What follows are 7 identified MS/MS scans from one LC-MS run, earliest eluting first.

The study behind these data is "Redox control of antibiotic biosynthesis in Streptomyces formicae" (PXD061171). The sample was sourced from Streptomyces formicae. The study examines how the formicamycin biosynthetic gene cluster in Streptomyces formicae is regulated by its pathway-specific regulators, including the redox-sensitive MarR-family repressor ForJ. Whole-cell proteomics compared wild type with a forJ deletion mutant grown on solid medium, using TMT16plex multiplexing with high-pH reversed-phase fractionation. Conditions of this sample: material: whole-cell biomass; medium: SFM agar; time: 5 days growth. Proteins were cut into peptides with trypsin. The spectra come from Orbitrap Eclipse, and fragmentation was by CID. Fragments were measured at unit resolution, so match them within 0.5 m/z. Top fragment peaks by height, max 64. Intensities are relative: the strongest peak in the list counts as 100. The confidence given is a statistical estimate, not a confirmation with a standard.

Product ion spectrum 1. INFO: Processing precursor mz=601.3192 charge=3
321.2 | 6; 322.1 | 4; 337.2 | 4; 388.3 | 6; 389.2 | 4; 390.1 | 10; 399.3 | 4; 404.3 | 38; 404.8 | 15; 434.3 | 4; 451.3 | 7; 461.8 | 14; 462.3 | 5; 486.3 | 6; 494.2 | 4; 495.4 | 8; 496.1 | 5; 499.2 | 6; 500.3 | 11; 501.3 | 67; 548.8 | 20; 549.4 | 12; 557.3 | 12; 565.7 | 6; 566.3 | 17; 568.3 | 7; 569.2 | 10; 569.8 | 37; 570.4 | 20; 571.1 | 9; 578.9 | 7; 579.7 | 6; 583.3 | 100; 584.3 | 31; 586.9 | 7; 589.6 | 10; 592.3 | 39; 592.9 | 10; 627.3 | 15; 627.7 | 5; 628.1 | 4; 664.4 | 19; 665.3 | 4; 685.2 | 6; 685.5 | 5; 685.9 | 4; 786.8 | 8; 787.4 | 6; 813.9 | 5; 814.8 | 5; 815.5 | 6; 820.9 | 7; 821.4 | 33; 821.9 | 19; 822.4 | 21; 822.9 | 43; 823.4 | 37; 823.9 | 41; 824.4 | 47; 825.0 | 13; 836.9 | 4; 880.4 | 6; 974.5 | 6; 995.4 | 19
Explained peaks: 404.3 (y4^2+), 451.3 (y1), 461.8 (y5^2+), 548.8 (b7^2+), 549.4 (b2), 569.8 (y7^2+), 589.6 (b8-H2O^2+ or y2-H2O), 627.3 (y8^2+), 664.4 (b3), 665.3 (b3 M+1), 880.4 (b5), 995.4 (b6)
Possible sequences: {"(tmtpro)-EDDSEDTVRK(tmtpro)": "90%"}
Theoretical neutral mass: 1800.9351 Da | Precursor mass error: +0.4 ppm | Share of listed intensity explained: 21% | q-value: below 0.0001

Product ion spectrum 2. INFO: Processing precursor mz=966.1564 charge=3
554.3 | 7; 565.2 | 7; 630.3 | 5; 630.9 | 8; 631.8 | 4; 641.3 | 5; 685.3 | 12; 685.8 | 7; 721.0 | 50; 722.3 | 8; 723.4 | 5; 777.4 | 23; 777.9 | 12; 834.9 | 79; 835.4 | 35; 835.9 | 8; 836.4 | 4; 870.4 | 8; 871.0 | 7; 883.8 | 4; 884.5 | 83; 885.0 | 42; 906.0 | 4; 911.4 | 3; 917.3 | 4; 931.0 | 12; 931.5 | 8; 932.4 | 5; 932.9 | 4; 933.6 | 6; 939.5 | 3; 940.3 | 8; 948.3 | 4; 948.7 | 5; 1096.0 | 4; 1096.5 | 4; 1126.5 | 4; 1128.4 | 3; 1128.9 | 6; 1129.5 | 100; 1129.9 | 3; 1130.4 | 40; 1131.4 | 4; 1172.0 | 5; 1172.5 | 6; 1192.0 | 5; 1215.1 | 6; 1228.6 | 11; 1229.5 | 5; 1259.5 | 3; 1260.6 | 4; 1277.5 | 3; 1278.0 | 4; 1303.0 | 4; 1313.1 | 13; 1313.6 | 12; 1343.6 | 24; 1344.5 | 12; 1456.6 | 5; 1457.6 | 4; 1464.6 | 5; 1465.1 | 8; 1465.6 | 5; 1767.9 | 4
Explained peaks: 554.3 (y5), 565.2 (y10^2+), 641.3 (y6), 685.3 (b9^2+), 721.0 (b10^2+), 777.4 (b11^2+), 834.9 (b12^2+), 884.5 (b13^2+), 917.3 (y8), 1126.5 (b7), 1129.5 (y10), 1228.6 (y11), 1229.5 (y11 M+1), 1313.1 (b21^2+), 1343.6 (y12), 1344.5 (y12 M+1), 1456.6 (y13), 1457.6 (y13 M+1), 1767.9 (b13)
Possible sequences: {"(tmtpro)-LHILDVMNEAIDVPDEM(ox)SPNAPR": "99%"}
Theoretical neutral mass: 2895.4431 Da | Precursor mass error: +1.5 ppm | Share of listed intensity explained: 56% | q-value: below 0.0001

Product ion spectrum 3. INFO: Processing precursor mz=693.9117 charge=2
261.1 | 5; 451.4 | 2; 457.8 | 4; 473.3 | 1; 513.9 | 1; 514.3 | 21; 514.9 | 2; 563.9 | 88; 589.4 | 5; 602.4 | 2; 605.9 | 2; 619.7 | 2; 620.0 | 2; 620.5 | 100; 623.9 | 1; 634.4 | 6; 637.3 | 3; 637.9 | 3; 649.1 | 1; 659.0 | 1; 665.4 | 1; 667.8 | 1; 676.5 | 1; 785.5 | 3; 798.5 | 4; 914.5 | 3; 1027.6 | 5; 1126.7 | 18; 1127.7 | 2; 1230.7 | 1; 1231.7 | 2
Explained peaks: 261.1 (y2), 473.3 (y4), 514.3 (b7^2+), 589.4 (b3), 785.5 (b5), 798.5 (y7), 914.5 (b6), 1027.6 (b7), 1126.7 (b8), 1127.7 (b8 M+1)
Possible sequences: {"(tmtpro)-GNIPVELVIE": "90%"}
Theoretical neutral mass: 1385.8091 Da | Precursor mass error: -0.2 ppm | Share of listed intensity explained: 23% | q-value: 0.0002

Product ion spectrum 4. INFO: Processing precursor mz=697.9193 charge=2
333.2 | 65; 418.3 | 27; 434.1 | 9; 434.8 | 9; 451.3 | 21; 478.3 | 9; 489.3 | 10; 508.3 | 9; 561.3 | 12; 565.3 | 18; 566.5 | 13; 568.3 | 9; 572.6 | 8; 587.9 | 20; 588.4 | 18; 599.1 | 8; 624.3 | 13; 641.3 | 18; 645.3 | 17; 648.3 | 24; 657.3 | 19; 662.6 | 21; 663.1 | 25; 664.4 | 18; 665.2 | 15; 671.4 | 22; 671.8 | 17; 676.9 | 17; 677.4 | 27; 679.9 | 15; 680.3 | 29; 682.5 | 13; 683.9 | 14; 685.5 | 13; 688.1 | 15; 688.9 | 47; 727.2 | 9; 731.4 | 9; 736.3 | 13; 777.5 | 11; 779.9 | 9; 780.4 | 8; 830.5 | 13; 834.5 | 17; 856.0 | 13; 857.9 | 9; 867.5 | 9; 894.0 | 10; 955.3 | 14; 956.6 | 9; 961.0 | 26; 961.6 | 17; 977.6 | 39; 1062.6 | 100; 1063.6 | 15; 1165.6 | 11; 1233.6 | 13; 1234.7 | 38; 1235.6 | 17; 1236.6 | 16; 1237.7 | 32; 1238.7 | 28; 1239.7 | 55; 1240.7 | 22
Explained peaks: 333.2 (y3), 418.3 (b1), 489.3 (y9^2+), 561.3 (y5), 565.3 (b2), 664.4 (b3), 688.9 (precursor-H2O^2+), 731.4 (y7), 777.5 (b4), 830.5 (y8), 834.5 (b5), 977.6 (y9), 1062.6 (b7), 1063.6 (b7 M+1)
Possible sequences: {"(tmtpro)-LFVLGLDGTR": "99%"}
Theoretical neutral mass: 1393.8254 Da | Precursor mass error: -1.0 ppm | Share of listed intensity explained: 32% | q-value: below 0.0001

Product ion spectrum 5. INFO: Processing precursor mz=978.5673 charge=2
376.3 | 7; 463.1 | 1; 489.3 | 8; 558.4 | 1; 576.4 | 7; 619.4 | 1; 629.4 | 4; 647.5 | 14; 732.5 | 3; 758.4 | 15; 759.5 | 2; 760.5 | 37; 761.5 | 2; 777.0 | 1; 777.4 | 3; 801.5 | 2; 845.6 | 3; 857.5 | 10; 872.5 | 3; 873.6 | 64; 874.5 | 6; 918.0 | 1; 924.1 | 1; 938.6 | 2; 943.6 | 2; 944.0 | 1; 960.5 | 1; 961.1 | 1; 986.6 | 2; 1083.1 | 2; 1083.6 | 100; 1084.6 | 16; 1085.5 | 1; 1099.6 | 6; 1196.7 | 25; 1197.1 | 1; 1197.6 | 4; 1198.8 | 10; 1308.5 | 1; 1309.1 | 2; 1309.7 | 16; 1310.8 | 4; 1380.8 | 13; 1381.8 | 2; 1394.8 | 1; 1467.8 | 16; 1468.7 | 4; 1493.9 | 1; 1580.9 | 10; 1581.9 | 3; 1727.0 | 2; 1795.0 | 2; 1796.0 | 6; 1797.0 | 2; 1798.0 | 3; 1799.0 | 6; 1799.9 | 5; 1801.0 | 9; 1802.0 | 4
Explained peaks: 376.3 (b1), 489.3 (b2), 558.4 (b3-H2O), 576.4 (b3), 629.4 (b4-H2O), 647.5 (b4), 732.5 (a5), 758.4 (y7), 759.5 (y7 M+1), 760.5 (b5), 761.5 (b5 M+1), 845.6 (a6), 857.5 (y8), 873.6 (b6), 874.5 (b6 M+1), 1083.6 (y10), 1084.6 (y10 M+1), 1099.6 (b8), 1196.7 (y11), 1198.8 (b9), 1309.7 (y12), 1310.8 (y12 M+1), 1380.8 (y13), 1381.8 (y13 M+1), 1467.8 (y14), 1468.7 (y14 M+1), 1493.9 (b12), 1580.9 (y15), 1581.9 (y15 M+1)
Possible sequences: {"(tmtpro)-ALSALLPEVPVVAGC(cam)R": "99%"}
Theoretical neutral mass: 1955.1199 Da | Precursor mass error: +0.1 ppm | Share of listed intensity explained: 84% | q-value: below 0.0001

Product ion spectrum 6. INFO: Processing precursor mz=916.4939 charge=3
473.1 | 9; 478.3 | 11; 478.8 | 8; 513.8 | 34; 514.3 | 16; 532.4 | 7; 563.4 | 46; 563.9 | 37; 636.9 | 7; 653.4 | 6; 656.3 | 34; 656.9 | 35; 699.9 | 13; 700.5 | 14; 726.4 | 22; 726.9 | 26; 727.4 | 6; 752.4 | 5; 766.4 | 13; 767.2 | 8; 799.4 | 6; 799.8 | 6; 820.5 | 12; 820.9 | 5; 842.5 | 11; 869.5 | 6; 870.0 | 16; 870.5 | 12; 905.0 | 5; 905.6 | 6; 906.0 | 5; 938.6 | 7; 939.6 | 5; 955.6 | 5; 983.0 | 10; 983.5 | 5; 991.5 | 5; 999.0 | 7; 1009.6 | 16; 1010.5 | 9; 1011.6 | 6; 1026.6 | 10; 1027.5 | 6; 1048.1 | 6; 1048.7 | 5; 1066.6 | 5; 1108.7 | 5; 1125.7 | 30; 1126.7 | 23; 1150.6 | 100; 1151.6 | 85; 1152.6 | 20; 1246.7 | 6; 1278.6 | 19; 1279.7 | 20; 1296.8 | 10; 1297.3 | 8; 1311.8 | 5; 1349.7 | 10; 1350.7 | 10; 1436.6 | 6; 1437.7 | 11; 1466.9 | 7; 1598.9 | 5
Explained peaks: 473.1 (y4-NH3), 478.3 (b7^2+), 513.8 (b8^2+), 532.4 (b2), 563.4 (b9^2+), 656.3 (b10^2+), 699.9 (b11^2+), 726.4 (b5-NH3 or b12-H2O^2+), 766.4 (y6), 799.4 (b13^2+), 842.5 (b6), 938.6 (b7-NH3), 939.6 (b7-NH3 M+1), 955.6 (b7), 991.5 (b17^2+), 1009.6 (b8-NH3), 1010.5 (b8-NH3 M+1), 1026.6 (b8), 1027.5 (b8 M+1), 1125.7 (b9), 1126.7 (b9 M+1), 1150.6 (y10), 1151.6 (y10 M+1), 1278.6 (y11), 1311.8 (b10), 1349.7 (y12), 1350.7 (y12 M+1), 1436.6 (y13)
Possible sequences: {"(tmtpro)-LNPGGVLAVWSAQPSSIFEDSLR": "90%"}
Theoretical neutral mass: 2746.4615 Da | Precursor mass error: -0.6 ppm | Share of listed intensity explained: 60% | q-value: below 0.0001

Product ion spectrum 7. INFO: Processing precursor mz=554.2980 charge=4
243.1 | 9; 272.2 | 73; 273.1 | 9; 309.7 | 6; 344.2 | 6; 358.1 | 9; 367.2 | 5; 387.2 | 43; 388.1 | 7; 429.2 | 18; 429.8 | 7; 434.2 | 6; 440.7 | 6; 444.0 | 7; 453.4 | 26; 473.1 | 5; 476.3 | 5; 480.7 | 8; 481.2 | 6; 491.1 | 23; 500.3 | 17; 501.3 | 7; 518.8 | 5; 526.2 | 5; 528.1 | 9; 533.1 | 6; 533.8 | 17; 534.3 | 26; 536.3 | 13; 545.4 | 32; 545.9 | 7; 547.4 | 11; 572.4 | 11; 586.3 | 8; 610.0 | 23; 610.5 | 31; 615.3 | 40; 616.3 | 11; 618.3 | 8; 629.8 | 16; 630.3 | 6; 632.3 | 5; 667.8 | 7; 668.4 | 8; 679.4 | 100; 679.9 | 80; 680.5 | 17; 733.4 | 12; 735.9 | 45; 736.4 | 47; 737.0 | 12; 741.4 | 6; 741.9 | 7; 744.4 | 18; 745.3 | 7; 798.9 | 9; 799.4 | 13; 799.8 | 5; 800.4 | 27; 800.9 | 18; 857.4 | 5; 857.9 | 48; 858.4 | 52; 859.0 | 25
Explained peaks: 272.2 (y2), 387.2 (y3), 388.1 (y3 M+1), 429.2 (y7^2+), 434.2 (b1), 500.3 (y4), 501.3 (y4 M+1), 547.4 (b2), 615.3 (y5), 616.3 (y5 M+1), 618.3 (b3), 629.8 (b9^2+), 632.3 (y11^2+), 667.8 (y12^2+), 679.4 (b10^2+), 733.4 (b4), 735.9 (b11^2+), 741.4 (y13^2+), 744.4 (y6), 745.3 (y6 M+1), 799.4 (y14^2+), 800.4 (b12^2+), 857.4 (y7), 858.4 (b13^2+)
Possible sequences: {"(tmtpro)-EIADFAVHAVLEDLDPR": "99%"}
Theoretical neutral mass: 2213.1653 Da | Precursor mass error: -1.1 ppm | Share of listed intensity explained: 47% | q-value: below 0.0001